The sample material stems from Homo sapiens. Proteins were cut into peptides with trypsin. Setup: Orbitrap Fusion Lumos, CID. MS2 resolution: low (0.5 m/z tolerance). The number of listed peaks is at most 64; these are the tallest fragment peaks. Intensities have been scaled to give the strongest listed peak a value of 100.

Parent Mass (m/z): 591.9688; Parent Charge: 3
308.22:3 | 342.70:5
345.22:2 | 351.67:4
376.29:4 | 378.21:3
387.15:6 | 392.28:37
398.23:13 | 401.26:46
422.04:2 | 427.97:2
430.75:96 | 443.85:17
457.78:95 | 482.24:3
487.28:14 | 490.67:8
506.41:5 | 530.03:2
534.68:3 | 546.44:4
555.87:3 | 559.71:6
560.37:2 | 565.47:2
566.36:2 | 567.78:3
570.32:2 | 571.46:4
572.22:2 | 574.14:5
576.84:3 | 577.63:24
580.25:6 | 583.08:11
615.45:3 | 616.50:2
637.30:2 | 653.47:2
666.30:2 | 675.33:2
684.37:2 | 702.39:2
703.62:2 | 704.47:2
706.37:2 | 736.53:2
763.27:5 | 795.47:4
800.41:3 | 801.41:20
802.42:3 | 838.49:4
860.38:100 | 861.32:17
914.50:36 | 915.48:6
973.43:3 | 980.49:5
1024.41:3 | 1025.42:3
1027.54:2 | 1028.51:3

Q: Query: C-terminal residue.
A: Arginine, written R.

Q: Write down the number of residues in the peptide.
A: Length: 13 residues.

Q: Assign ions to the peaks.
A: y5 (706.37), y6 (763.27), y7 (860.38), y7++ (430.75), y8 (973.43), y8++ (487.28), y10++ (580.25), b3 (615.45), b4 (702.39), b4++ (351.67), b5 (801.41), b5++ (401.26), b6 (914.50), b6++ (457.78), b7++ (506.41), b12++ (800.41), b4-H2O (684.37), b5 M+1 (802.42), y7 M+1 (861.32), b6 M+1 (915.48)

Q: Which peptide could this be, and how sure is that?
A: [+229.1629]-HTFSVLPGDC[+57.0215]QQR (99%)

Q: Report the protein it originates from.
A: Putative Polycomb group protein ASXL2 (ASXL2, Q76L83), residues 290 to 302.